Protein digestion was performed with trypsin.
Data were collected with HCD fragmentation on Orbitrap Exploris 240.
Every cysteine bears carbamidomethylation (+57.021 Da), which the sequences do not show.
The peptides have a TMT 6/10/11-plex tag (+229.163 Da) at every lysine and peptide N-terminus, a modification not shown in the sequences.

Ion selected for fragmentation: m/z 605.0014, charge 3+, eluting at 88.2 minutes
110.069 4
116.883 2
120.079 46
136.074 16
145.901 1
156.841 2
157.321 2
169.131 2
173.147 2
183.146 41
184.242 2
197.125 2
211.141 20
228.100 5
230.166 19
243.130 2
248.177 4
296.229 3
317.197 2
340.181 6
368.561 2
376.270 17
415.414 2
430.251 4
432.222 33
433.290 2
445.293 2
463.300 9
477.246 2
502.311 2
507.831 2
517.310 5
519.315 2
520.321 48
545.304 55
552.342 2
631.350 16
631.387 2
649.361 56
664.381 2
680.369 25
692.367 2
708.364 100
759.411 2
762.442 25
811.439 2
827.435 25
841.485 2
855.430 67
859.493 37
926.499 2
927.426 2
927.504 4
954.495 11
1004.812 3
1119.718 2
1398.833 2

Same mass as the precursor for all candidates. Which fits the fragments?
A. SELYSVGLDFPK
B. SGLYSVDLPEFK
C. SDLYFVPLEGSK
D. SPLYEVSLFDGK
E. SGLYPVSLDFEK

SDLYFVPLEGSK (C). Matched b and y ions stand at 2 for A, 2 for B, 13 for C, 3 for D and 2 for E.

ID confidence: 0.99
Peak identities: 708.364 = b(4) | 855.430 = b(5) | 649.361 = y(4) | 545.304 = b(3) | 520.321 = y(3) | 120.079 = imm F | 183.146 = PL-CO internal | 859.493 = y(6) | 432.222 = b(2) | 680.369 = a(4) | 827.435 = a(5) | 762.442 = y(5) | 211.141 = PL internal | 230.166 = cleaved tag | 376.270 = y(1) | 631.350 = y(4)-H2O | 136.074 = imm Y | 954.495 = b(6) | 463.300 = y(2) | 340.181 = PLE internal | 517.310 = a(3) | 430.251 = y(6)^2+ | 502.311 = y(3)-H2O | 243.130 = LE internal | 926.499 = a(6) | 841.485 = y(6)-H2O | 197.125 = VP internal | 317.197 = b(1) | 445.293 = y(2)-H2O | 169.131 = VP-CO internal